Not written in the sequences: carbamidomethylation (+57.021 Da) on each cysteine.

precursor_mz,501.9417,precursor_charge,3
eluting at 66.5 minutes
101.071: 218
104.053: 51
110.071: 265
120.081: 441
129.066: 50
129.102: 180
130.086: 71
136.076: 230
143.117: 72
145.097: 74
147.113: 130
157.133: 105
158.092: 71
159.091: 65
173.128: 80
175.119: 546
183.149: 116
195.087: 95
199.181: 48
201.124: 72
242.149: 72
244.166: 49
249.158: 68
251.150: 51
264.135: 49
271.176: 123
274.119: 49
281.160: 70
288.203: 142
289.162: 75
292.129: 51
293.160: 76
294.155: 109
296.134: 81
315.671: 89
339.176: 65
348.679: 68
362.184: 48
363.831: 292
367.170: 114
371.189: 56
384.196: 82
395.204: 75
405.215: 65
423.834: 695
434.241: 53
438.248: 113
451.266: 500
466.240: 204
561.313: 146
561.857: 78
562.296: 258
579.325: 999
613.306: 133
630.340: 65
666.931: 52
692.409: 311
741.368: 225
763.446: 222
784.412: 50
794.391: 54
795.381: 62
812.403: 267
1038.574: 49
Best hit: ATGHVFQALQYLR, 99%
Modified residues: none | Elemental formula: C69H106N20O18 | Theoretical neutral mass: 1502.7994 Da | Precursor error: +2.6 ppm | Protein match: TATA-binding protein-associated factor 172 (BTAF1, O14981) | Neutral mass: 1502.803 Da | Residues the ladder does not order: A1-H4
Labelled peaks: 175.119 y1+, 288.203 y2+, 451.266 y3+, 579.325 y4+, 692.409 y5+, 763.446 y6+, 1038.574 y8+, 367.170 b4+, 466.240 b5+, 613.306 b6+, 741.368 b7+, 371.189 b7++, 812.403 b8+, 158.092 y1-NH3+, 271.176 y2-NH3+, 434.241 y3-NH3+, 561.313 y4-H2O+, 562.296 y4-NH3+, 362.184 b7-H2O++, 794.391 b8-H2O+, 795.381 b8-NH3+, 145.097 a2+, 339.176 a4+, 438.248 a5+, 784.412 a8+, 195.087 int(GH), 242.149 int(LQ), 264.135 int(QY-CO), 292.129 int(QY), 294.155 int(GHV), 296.134 int(TGH), 395.204 int(TGHV), 405.215 int(LQY), 101.071 immonium Q, 110.071 immonium H, 120.081 immonium F, 136.076 immonium Y

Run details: Origin (species): Homo sapiens. Proteolytic enzyme: trypsin. The spectra come from Q Exactive Plus, and fragmentation was by HCD.